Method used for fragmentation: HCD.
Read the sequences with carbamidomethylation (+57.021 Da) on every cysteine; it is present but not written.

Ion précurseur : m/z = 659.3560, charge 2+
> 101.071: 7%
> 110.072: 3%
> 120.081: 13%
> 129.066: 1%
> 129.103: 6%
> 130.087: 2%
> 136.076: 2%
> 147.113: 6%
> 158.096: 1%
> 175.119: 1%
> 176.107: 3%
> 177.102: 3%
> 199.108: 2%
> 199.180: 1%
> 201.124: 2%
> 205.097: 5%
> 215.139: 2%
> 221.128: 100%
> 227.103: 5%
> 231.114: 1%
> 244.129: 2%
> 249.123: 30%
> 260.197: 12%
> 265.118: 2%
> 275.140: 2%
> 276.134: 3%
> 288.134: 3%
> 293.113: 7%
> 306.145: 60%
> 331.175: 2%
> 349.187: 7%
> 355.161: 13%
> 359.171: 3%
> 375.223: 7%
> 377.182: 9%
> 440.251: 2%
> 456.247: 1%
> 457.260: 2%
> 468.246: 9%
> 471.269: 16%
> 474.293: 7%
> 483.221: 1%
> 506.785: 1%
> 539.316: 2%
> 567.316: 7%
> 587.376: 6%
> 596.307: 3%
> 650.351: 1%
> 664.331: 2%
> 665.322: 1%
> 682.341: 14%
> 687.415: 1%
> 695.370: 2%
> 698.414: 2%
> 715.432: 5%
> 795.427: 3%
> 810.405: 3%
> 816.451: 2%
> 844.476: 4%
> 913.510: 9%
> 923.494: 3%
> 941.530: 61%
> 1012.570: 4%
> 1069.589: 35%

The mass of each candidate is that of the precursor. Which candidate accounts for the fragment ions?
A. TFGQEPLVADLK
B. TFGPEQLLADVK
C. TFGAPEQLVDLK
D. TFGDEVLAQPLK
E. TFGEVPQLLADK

Final answer: C, TFGAPEQLVDLK. Matched fragment ions of the b and y series: 8 for A, 6 for B, 15 for C, 7 for D and 7 for E.

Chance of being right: 0.99
Explained peaks: a2 at 221.13 | y8 at 941.53 | b3 at 306.15 | y10 at 1069.59 | b2 at 249.12 | y8 2+ at 471.27 | int PEQLVD at 682.34 | Imm-F at 120.08 | int PEQ at 355.16 | y2 at 260.20 | int PEQL at 468.25 | b4 at 377.18 | a4 at 349.19 | y3 at 375.22 | y4 at 474.29 | Imm-Q at 101.07 | int PEQLV at 567.32 | y1 at 147.11 | y1-H2O at 129.10 | y5 at 587.38 | int PE at 227.10 | y6 at 715.43 | int FG at 205.10 | y9 at 1012.57 | y7 at 844.48 | int FG-CO at 177.10 | int FGA at 276.13 | b3-H2O at 288.13 | b4-H2O at 359.17 | y1-NH3 at 130.09 | int PE-CO at 199.11 | y6-NH3 at 698.41 | y9 2+ at 506.79 | b2-H2O at 231.11 | int QLVD at 456.25 | p-H2O 2+ at 650.35 | int GA at 129.07